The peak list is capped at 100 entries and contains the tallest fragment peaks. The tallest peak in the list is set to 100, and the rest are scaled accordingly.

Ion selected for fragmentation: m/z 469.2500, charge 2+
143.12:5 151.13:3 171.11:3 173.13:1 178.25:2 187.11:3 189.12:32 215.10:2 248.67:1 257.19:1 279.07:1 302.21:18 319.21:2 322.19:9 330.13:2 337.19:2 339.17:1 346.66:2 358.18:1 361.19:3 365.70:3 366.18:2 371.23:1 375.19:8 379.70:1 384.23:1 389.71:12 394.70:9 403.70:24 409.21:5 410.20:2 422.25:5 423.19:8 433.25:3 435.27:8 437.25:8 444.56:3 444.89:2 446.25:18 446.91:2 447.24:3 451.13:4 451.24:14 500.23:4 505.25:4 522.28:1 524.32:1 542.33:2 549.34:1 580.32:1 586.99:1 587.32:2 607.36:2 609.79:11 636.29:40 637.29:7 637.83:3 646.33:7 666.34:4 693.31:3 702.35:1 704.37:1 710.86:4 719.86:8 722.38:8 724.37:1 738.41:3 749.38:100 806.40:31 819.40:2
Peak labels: 189.12 -> y2, 302.21 -> y3, 433.25 -> y4, 580.32 -> y5, 724.37 -> y7, 358.18 -> b4, 505.25 -> b5, 636.29 -> b6, 749.38 -> b7, 375.19 -> b7 2+, 806.40 -> b8, 403.70 -> b8 2+, 171.11 -> y2-H2O, 366.18 -> b7-H2O 2+, 394.70 -> b8-H2O 2+
Shortlist: {"GRGSFMLGL": "99%"}
Chemical formula: C41H68N12O11S; Theoretical neutral mass: 936.4851 Da; Cleavages seen: 6 of 8; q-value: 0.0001; Protein match: COP9 signalosome complex subunit 5 (COPS5, Q92905); Residues: 281-289; Stretches of unproven order: G1-R2, G3-S4

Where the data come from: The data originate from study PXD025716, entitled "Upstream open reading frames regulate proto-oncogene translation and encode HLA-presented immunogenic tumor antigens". Sample origin: Homo sapiens. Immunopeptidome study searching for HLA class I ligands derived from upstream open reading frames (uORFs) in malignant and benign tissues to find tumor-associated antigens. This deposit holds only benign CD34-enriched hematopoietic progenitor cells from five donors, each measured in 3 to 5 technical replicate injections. Conditions of this sample: material: CD34-enriched hematopoietic progenitor cells from mobilized blood; clinical group: benign (no hematological malignancy); extract: HLA class I peptides (W6/32 immunoaffinity); method: nano-LC-MS/MS, Orbitrap Fusion Lumos, CID, positive. Protease: none. The fragmentation method was CID.